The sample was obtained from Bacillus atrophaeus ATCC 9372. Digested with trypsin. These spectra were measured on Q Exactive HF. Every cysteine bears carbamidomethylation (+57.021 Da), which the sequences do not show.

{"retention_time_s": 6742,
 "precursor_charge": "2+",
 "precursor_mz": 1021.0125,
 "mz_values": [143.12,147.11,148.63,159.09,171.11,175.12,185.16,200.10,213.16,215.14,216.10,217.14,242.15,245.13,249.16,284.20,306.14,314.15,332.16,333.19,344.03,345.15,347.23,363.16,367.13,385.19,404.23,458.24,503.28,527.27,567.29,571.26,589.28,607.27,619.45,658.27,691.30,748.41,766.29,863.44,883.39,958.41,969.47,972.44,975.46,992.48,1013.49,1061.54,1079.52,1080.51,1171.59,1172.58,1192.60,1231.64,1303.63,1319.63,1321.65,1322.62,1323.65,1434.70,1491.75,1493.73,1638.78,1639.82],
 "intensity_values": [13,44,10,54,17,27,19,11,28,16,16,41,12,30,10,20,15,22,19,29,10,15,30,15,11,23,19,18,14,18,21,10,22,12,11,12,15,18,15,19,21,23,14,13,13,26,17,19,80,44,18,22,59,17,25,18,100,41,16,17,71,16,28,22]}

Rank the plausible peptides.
{"MLSAFGIELSEDNTSVSIK": "99%"}

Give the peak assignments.
147.11: y1+ +K
347.23: y3+ +SI
748.41: y7+
863.44: y8+ +D
992.48: y9+ +E
1079.52: y10+ +S
1192.60: y11+ +L
1321.65: y12+ +E
1434.70: y13+ +I
1491.75: y14+ +G
1638.78: y15+ +F
245.13: b2+ +ML
332.16: b3+ +S
975.46: y9-NH3+
1303.63: y12-H2O+
314.15: b3-H2O+
385.19: b4-H2O+
589.28: b6-H2O+
217.14: a2+
143.12: int(GI-CO)
171.11: int(GI)
216.10: int(NT)
306.14: int(SAF)
363.16: int(SAFG)

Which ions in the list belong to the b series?
b2 and b3.

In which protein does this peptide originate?
3-phosphoshikimate 1-carboxyvinyltransferase (aroA, A0ABM5LY41), residues 197 to 215.